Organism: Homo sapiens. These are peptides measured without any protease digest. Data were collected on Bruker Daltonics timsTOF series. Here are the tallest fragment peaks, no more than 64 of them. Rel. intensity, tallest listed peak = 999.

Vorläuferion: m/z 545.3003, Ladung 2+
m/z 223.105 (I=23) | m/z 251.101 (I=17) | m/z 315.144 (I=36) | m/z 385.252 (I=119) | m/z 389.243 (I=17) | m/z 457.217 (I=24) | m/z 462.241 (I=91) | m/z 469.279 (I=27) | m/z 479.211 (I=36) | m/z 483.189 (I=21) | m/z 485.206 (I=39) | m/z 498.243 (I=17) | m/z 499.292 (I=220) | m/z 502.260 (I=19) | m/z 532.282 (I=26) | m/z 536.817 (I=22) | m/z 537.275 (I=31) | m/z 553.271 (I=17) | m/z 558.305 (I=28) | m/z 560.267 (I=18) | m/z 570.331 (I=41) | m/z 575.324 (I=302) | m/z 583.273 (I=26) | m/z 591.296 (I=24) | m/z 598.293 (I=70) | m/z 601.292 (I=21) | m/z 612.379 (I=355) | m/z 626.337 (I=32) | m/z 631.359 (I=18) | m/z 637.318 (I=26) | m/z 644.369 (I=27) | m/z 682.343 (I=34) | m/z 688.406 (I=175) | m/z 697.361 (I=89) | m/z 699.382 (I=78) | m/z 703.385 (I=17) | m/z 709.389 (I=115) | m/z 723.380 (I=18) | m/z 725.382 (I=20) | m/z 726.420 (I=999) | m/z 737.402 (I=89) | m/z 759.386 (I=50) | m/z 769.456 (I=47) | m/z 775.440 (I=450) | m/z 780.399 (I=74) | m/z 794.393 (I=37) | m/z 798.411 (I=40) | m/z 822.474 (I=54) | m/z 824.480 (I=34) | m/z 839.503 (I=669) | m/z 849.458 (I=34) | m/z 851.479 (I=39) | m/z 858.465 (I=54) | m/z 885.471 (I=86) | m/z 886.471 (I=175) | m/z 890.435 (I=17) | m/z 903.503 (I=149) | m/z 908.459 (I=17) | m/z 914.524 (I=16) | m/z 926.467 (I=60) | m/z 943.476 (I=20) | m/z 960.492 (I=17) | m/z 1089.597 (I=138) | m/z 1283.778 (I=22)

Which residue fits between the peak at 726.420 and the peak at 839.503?
The difference is 113.083, which corresponds to leucine or isoleucine (L/I), residue mass 113.084.

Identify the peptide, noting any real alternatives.
SYINLNPRL
Confidence: firm
Not ruled out: none found

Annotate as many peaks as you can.
223.105 a2 | 251.101 b2 | 385.252 y3 | 499.292 y4 | 612.379 y5 | 709.389 y6-NH3 | 726.420 y6 | 822.474 y7-NH3 | 839.503 y7 | 1089.597 precursor
Further peaks fit a co-eluting peptide: GEQSLLTRW, charge 2, m/z 545.28; its peaks: 462.241 y3 | 575.324 y4 | 688.406 y5 | 775.440 y6 | 885.471 b8 | 903.503 y7